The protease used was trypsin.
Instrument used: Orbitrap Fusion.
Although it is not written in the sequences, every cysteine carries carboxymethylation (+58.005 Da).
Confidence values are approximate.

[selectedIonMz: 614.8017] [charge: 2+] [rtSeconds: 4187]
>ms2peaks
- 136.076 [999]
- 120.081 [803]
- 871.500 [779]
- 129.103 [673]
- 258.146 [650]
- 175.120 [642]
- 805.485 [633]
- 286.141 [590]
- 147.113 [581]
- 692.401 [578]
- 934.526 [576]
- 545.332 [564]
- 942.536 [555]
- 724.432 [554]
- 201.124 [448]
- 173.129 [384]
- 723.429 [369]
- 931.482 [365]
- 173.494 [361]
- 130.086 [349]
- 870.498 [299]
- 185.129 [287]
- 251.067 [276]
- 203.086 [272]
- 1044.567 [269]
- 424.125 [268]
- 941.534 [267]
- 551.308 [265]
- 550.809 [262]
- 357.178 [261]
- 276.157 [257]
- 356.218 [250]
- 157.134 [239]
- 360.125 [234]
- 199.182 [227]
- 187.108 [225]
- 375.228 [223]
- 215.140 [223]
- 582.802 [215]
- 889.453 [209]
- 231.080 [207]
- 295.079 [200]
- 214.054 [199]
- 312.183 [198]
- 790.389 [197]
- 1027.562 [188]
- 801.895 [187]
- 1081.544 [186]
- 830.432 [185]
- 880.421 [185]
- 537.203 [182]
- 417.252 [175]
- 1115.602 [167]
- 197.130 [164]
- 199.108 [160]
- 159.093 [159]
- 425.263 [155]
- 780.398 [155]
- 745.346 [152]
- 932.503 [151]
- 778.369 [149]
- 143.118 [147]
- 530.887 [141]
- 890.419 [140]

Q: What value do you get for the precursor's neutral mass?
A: 1227.589 Da, obtained as 2 × (m/z − 1.00728).

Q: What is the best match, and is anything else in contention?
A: M[Oxidation]M[Oxidation]ELFGLVEK
Conf.: 0.99
Lower-ranked matches: -

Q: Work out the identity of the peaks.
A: {"y1": 147.113, "y2": 276.157, "y3": 375.228, "y5": 545.332, "y6": 692.401, "y7": 805.485, "y8": 934.526, "b2": 295.079, "b3": 424.125, "b4": 537.203, "y1-H2O": 129.103, "y1-NH3": 130.086, "y2-H2O": 258.146, "b2-CH4SO": 231.080, "b3-CH4SO": 360.125, "b7-CH4SO": 790.389, "b8-CH4SO": 889.453, "precursor-CH4SO^2+": 582.802, "int. FGLV": 417.252, "immonium F": 120.081}

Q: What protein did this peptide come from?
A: Collagen alpha-1(XIV) chain (A0A480LFD9), residues 1251 to 1260; number of other genes with the same peptide: 29.

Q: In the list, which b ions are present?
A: b2, b3 and b4.